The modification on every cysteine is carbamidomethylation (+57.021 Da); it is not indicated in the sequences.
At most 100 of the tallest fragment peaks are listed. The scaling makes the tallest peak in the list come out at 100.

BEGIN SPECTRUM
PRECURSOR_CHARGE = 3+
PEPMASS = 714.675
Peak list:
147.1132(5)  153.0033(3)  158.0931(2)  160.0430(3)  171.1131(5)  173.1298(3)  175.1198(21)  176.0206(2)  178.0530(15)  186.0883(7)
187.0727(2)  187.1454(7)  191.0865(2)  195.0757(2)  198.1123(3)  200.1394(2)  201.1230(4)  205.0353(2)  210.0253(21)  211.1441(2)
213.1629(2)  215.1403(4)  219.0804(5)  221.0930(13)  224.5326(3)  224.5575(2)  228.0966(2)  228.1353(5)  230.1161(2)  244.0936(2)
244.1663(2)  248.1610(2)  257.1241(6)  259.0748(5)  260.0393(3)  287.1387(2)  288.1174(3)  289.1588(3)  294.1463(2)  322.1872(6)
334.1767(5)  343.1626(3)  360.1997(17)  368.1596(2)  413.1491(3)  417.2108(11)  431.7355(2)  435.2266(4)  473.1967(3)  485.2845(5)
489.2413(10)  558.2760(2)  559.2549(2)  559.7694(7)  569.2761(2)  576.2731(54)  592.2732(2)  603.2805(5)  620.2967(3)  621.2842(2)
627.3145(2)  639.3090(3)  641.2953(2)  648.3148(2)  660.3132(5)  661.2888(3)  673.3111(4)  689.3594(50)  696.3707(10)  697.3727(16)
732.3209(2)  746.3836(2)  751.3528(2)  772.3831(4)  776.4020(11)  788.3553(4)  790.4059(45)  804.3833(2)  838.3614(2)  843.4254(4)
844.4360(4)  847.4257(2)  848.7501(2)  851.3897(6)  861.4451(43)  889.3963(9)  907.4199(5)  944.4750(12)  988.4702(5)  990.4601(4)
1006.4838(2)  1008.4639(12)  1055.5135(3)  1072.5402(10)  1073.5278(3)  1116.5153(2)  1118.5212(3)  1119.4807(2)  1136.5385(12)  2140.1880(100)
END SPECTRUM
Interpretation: YGLTGEGQTVQM(ox)ATLSEGQR, high, 99%
Modifications: oxidation on M12 | Monoisotopic mass: 2141.0059 Da | Matched intensity: 58% | Organism: Saccharomyces cerevisiae | Precursor neutral mass: 2141.003 Da | Order not fixed by the main ion series: Y1-G2, G5-E6, G7-T9, G18-Q19
Marked peaks: 158.0931 y1-NH3 | 171.1131 int. GL | 173.1298 int. TV-CO | 175.1198 y1 | 186.0883 int. GQ | 187.0727 int. GE | 187.1454 int. LT-CO | 191.0865 int. M(ox)A-CO | 200.1394 int. VQ-CO | 201.1230 int. TV | 215.1403 int. LT | 219.0804 int. M(ox)A | 221.0930 b2 | 228.1353 int. VQ | 230.1161 int. QT | 244.0936 int. GEG | 288.1174 int. TGE | 334.1767 b3 | 360.1997 y3 | 417.2108 b4-H2O | 435.2266 b4 | 489.2413 y4 | 559.2549 y5-NH3 | 559.7694 y10-H2O^2 | 576.2731 y5 | 603.2805 b6-H2O | 621.2842 b6 | 660.3132 y12-NH3^2 | 689.3594 y6 | 788.3553 b8-H2O | 790.4059 y7 | 843.4254 y8-H2O | 844.4360 y8-H2O iso1 | 861.4451 y8 | 889.3963 b9-H2O | 907.4199 b9 | 944.4750 y9-CH4SO | 988.4702 b10-H2O | 990.4601 y9-H2O | 1006.4838 b10 | 1008.4639 y9 | 1072.5402 y10-CH4SO | 1118.5212 y10-H2O | 1136.5385 y10

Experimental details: The study's record names Chlamydomonas reinhardtii and Saccharomyces cerevisiae. Sample details: material: cell lysate; medium: full medium with 2% glucose; extract: GFP-Trap co-immunoprecipitation, on-bead tryptic digest. Digestion was done with trypsin. Instrument = Q Exactive HF. These are deconvoluted peaks, so an ion of higher charge, the precursor included, can appear at its 1+ m/z.